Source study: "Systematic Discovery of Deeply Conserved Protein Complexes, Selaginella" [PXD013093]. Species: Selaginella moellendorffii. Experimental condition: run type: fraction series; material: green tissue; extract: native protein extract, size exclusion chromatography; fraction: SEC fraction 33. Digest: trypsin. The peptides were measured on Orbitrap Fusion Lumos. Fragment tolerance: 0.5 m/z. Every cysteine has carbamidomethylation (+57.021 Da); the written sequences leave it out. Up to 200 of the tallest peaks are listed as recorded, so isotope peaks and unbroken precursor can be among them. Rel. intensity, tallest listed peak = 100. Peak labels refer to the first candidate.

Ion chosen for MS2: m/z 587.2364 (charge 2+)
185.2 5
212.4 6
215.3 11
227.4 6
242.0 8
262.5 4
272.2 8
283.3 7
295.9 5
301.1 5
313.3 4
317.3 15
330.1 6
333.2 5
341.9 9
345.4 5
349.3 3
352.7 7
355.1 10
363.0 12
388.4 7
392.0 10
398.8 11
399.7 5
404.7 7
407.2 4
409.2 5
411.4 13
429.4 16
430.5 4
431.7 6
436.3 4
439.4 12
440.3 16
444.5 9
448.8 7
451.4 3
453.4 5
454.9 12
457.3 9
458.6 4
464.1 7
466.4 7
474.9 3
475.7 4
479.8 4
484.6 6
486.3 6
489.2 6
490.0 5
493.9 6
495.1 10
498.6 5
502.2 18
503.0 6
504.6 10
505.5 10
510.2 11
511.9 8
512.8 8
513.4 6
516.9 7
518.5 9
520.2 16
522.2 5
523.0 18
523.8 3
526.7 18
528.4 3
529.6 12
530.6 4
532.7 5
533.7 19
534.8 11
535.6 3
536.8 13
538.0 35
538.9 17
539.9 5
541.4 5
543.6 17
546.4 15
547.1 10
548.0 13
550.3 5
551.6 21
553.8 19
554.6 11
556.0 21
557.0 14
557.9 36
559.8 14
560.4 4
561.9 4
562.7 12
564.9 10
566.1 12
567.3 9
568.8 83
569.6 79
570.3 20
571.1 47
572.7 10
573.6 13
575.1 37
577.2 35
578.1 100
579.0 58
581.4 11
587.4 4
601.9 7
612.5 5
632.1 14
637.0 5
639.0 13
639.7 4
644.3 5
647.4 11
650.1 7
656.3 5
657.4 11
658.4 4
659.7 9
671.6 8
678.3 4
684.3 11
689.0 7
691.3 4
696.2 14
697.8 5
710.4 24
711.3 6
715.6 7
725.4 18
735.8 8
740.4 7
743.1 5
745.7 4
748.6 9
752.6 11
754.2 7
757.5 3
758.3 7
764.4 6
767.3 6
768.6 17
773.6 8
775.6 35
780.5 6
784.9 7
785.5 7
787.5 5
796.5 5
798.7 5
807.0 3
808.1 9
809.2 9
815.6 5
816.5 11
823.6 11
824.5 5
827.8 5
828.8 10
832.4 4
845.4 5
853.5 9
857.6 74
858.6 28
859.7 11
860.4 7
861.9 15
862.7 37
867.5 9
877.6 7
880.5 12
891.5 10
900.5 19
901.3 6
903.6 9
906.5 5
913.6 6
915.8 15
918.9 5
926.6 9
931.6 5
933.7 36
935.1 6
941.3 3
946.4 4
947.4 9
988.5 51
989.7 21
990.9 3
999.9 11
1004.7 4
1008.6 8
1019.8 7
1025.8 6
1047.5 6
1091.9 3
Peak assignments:
- y4, 466.4
- y5, 581.4
- y6, 710.4
- y7, 857.6
- y8, 988.5
- b3, 317.3
- b6-NH3, 691.3
- prec-H2O++, 578.1
- y6 isotope, 711.3
- y7 isotope, 858.6
- y8 isotope, 989.7
Top hit: NAMFEDM(+15.99)GSR [more likely than not]
Measured neutral mass: 1172.458 Da